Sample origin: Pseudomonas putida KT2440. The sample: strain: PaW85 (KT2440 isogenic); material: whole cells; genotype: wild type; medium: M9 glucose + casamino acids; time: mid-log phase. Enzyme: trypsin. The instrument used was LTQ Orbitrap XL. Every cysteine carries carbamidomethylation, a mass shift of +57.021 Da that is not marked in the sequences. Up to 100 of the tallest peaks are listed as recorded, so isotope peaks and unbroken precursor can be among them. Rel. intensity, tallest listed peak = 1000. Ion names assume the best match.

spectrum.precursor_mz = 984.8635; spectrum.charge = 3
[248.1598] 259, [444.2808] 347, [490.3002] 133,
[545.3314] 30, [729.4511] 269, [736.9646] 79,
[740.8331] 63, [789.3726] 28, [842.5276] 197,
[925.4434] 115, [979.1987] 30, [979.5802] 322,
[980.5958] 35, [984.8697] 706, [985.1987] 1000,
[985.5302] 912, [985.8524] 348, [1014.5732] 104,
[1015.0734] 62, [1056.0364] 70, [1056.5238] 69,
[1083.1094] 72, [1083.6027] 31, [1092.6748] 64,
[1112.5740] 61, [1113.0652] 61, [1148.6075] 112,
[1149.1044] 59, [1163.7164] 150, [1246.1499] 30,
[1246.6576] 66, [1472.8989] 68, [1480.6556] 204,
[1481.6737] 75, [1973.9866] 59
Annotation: 248.1598 -> y2, 444.2808 -> y4, 545.3314 -> y5, 729.4511 -> y7, 842.5276 -> y8, 979.5802 -> y9, 490.3002 -> y9^2+, 1092.6748 -> y10, 1163.7164 -> y11, 1472.8989 -> y14, 736.9646 -> y14^2+, 1014.5732 -> y20^2+, 1083.1094 -> y21^2+, 1148.6075 -> y22^2+, 925.4434 -> b8, 1480.6556 -> b14, 740.8331 -> b14^2+, 789.3726 -> b15^2+, 1973.9866 -> b19, 1056.0364 -> b20^2+, 1112.5740 -> b21^2+, 1246.1499 -> b24-H2O^2+, 1246.6576 -> b24-NH3^2+, 979.1987 -> prec-NH3^3+, 984.8697 -> prec^3+, 985.1987 -> prec^3+ iso1, 985.5302 -> prec^3+ iso2, 1015.0734 -> y20^2+ iso1, 1083.6027 -> y21^2+ iso1, 1149.1044 -> y22^2+ iso1
First choice: LVANQMMHGPTGNEPLVALHIALTPVTK (highly likely)
Modifications: none
Monoisotopic mass: 2951.5725 Da
Bonds covered: 13 of 27
Taxon: Pseudomonas putida
Precursor neutral mass: 2951.569 Da
Residues whose order the peaks leave open: L1-M6, G9-E14, L16-V17, A22-L23, P25-V26, T27-K28